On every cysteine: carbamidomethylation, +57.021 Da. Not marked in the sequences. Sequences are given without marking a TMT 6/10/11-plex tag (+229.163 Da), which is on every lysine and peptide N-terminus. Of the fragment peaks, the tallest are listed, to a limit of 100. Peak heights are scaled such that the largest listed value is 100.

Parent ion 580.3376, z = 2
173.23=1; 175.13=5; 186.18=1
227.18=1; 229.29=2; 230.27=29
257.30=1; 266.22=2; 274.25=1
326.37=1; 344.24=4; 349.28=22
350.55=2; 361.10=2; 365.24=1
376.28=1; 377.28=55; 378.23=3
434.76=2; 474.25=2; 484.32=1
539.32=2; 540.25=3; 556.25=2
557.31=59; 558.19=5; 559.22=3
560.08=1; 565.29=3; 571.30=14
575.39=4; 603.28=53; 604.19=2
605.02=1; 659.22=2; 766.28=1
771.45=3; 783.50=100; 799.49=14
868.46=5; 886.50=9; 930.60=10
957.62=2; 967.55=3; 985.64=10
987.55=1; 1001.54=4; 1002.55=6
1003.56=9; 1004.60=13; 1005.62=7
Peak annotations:
y1 +R: 175.13
y2 +V: 274.25
y5 +PVS: 557.31
y7 +PE: 783.50
b1 +F: 377.28
b3 +PE: 603.28
b5 +PV: 799.49
b6 +S: 886.50
b7 +V: 985.64
y3-NH3: 344.24
y5-NH3: 540.25
b6-H2O: 868.46
b7-H2O: 967.55
a1: 349.28
a3: 575.39
a5: 771.45
a7: 957.62
precursor-H2O++: 571.30
b1 iso1: 378.23
y5 iso1: 558.19
b3 iso1: 604.19
Top candidate: FPEPVSVR (confident, 99%)
Chemical formula: C51[13C]4H87N12[15N]O14; Calculated monoisotopic mass: 1158.6600 Da; Precursor error: +0.6 ppm; Backbone bonds with an ion: 5 of 7; Taxon: Paratrimastix pyriformis; Neutral mass: 1158.661 Da

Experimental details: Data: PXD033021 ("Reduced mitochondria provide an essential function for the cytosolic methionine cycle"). The sample originates from Paratrimastix pyriformis. Sample conditions: material: cells; tmt channels: differential centrifugation subcellular fractions (LOPIT). Proteins were subjected to digestion with trypsin. MS2 spectra: CID, acquired on Orbitrap Fusion. Fragments were measured at unit resolution, so match them within 0.5 m/z.